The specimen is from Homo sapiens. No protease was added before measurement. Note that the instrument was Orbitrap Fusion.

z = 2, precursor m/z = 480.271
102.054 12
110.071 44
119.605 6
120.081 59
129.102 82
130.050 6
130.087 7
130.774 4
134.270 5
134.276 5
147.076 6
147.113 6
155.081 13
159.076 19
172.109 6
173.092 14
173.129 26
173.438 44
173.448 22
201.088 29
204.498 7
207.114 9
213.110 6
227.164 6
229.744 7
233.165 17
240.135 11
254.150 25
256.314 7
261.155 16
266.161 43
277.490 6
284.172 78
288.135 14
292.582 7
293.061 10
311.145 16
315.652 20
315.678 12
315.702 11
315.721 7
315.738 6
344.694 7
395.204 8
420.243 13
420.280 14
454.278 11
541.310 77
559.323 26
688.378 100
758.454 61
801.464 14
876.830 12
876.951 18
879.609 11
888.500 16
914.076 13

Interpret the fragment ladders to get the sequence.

The precursor ion at m/z 480.271 carries charge 2+, so its neutral mass is 958.527 Da.

Take water plus a proton (19.018) as the start and read the y series from the C-terminus:
y1 147.113: +128.095 = K
y2 284.172: +137.059 = H
y4 454.278: +170.106 = a gap consistent with A + V, or G + L/I
y5 541.310: +87.032 = S
y6 688.378: +147.068 = F
y7 801.464: +113.086 = L/I
y8 888.500: +87.036 = S
Delta mass, final y ion to intact peptide (MH+): 71.03 = A

Result: ASLFS<170.106>HK, incomplete where a mass is shown. Mass does not tell L from I, so L stands for either.

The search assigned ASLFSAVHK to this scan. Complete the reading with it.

170.106: AV, 170.106 by calculation
Total: 958.524 Da calculated, 958.527 Da from the precursor.

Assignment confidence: 0.99
Peak labels: 147.11 y1, 284.17 y2, 454.28 y4, 541.31 y5, 688.38 y6, 344.69 y6^2, 801.46 y7, 888.50 y8, 159.08 b2, 129.10 y1-H2O, 130.09 y1-NH3, 266.16 y2-H2O, 254.15 b3-H2O, 395.20 internal-SAVH, 110.07 H immonium, 120.08 F immonium